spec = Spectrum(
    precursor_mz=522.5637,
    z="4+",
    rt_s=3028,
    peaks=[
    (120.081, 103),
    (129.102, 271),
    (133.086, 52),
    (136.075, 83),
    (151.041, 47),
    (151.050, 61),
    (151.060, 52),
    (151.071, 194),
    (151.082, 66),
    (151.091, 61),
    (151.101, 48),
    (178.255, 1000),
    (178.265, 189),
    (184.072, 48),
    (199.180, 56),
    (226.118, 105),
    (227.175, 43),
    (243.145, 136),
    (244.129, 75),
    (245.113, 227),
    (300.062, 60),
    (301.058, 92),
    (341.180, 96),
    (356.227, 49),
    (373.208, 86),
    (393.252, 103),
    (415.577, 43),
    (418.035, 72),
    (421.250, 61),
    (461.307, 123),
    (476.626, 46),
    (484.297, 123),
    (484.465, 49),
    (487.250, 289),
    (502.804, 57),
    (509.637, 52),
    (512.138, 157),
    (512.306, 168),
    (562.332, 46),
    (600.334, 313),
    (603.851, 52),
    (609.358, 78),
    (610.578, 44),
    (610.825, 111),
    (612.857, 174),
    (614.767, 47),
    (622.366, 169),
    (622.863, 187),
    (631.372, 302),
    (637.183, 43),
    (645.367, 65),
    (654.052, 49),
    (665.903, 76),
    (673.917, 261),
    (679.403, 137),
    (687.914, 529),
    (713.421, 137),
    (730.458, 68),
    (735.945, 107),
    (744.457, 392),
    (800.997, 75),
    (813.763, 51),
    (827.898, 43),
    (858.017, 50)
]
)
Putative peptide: KQRTYLRTITILINKPE
ID confidence: 90%
Mods: none | Elemental formula: C94H163N27O26 | Precursor error: -0.3 ppm | Matched intensity: 46% | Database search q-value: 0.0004 | Source protein: Inter-alpha-trypsin inhibitor heavy chain H5 (ITIH5, Q86UX2) | Protein positions: 736-752 | Observed mass: 2086.226 Da | Residues the ladder does not order: K1-T10, P16-E17
Labelled peaks: 120.081 = b2-H2O 2+, 136.075 = imm. Y, 199.180 = internal IL-CO, 227.175 = internal IL, 243.145 = internal NK, 244.129 = y4 2+, 245.113 = y2, 356.227 = internal INK, 373.208 = y3, 421.250 = b10 3+, 487.250 = y4, 512.306 = y9-NH3 2+, 600.334 = y5, 622.366 = b10-H2O 2+, 622.863 = b10-NH3 2+, 631.372 = b10 2+, 679.403 = b11-NH3 2+, 687.914 = b11 2+, 713.421 = y6, 735.945 = b12-NH3 2+, 744.457 = b12 2+, 800.997 = b13 2+, 858.017 = b14 2+

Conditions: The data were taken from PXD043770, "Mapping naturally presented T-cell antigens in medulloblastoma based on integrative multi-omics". The sample originates from Homo sapiens. Experimental condition: material: brain tumor tissue; clinical group: medulloblastoma; extract: HLA class II immunoprecipitation (Tü39 and L243). The workflow contained no protease digestion step. Data were collected with HCD fragmentation on Orbitrap Fusion Lumos.